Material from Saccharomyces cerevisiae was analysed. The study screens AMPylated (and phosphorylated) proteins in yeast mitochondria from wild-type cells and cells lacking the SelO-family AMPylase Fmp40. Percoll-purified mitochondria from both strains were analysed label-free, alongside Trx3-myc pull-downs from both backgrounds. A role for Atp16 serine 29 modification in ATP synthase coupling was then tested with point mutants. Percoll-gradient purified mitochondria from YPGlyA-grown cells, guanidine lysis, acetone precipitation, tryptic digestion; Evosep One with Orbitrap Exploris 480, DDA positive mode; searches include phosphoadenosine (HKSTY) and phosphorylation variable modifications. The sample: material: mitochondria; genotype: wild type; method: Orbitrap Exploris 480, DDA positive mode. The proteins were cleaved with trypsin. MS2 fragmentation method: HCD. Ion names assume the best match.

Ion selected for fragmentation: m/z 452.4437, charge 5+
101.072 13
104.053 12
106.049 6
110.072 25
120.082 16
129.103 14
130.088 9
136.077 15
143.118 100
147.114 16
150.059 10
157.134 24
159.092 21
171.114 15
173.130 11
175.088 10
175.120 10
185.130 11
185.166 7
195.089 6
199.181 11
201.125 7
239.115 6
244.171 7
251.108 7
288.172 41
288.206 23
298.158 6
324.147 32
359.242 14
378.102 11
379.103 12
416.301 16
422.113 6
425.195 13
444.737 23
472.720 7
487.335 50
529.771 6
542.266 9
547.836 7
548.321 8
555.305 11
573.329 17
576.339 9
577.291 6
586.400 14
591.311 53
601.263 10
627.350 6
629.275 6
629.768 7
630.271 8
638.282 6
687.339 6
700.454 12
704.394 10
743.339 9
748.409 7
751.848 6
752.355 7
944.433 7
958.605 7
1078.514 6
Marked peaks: 101.07: immonium Q; 110.07: immonium H; 129.10: y(1)-H2O; 130.09: y(1)-NH3; 143.12: a(2); 147.11: y(1); 159.09: immonium W; 171.11: b(2); 244.17: y(4)++; 298.16: b(5)++; 416.30: y(3); 425.20: internal-WHT; 487.34: y(4); 547.84: y(10)++; 555.31: y(16)+++; 576.34: y(11)++; 577.29: b(5)-H2O; 586.40: y(5); 700.45: y(6); 748.41: y(14)++
Assignment: GLWHTPADQTGHGSLNVALRK
Certainty: 0.99
Monoisotopic mass: 2257.1716 Da | Mass error: +4.7 ppm | Intensity explained: 41% | Bond coverage: 10 of 20 | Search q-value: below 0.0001 | Protein: Isocitrate dehydrogenase [NAD] subunit 1, mitochondrial (IDH1, P28834) | Location: 90-110 | Precursor neutral mass: 2257.182 Da | Residues whose order the peaks leave open: G1-L2, W3-T5, P6-A7, D8-T10, H12-L15, L19-R20